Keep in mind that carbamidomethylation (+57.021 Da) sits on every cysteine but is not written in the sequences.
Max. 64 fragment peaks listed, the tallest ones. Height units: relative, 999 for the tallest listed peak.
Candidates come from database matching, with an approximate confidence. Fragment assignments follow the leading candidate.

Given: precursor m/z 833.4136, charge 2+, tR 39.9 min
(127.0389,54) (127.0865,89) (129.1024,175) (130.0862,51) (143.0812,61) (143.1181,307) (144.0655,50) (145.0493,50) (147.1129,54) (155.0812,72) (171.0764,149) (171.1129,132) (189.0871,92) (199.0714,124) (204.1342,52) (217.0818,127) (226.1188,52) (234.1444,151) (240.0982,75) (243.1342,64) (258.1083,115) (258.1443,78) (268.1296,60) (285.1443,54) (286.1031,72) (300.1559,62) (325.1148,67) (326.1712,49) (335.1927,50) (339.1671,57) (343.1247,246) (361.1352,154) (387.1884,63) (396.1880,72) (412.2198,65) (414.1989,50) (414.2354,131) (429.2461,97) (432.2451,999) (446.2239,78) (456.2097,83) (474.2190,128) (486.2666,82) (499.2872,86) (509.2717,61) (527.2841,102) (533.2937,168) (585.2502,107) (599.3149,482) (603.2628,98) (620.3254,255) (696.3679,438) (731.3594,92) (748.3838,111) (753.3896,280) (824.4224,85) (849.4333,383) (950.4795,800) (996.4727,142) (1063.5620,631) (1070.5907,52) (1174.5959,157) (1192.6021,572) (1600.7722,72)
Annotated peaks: 147.1129 (y(1) +K); 234.1444 (y(2) +S); 335.1927 (y(3) +T); 432.2451 (y(4) +P); 533.2937 (y(5) +T); 620.3254 (y(6) +S); 748.3838 (y(7) +Q); 849.4333 (y(8) +T); 950.4795 (y(9) +T); 1063.5620 (y(10) +L); 1192.6021 (y(11) +E); 217.0818 (b(2) +DT); 361.1352 (b(4) +SG); 474.2190 (b(5) +L); 603.2628 (b(6) +E); 129.1024 (y(1)-H2O); 130.0862 (y(1)-NH3); 414.2354 (y(4)-H2O); 731.3594 (y(7)-NH3); 1174.5959 (y(11)-H2O); 199.0714 (b(2)-H2O); 286.1031 (b(3)-H2O); 343.1247 (b(4)-H2O); 456.2097 (b(5)-H2O); 585.2502 (b(6)-H2O); 189.0871 (a(2)); 446.2239 (a(5)); 143.1181 (internal GL-CO); 171.1129 (internal GL); 243.1342 (internal LE); 258.1443 (internal SGL); 300.1559 (internal GLE); 387.1884 (internal SGLE); 414.1989 (internal QSTP)
Candidate sequences: {"DTSGLELTTQSTPTSK": "99%"}
Chemical formula: C68H116N18O30
Calculated mass: 1664.8105 Da
Precursor mass error: +1.3 ppm
Explained intensity: 68%
Cleavages seen: 13 of 15
Order not shown by the fragments: D1-T2, S3-G4

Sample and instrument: The sample was obtained from Schistosoma mansoni. Peptides were generated by digestion with trypsin.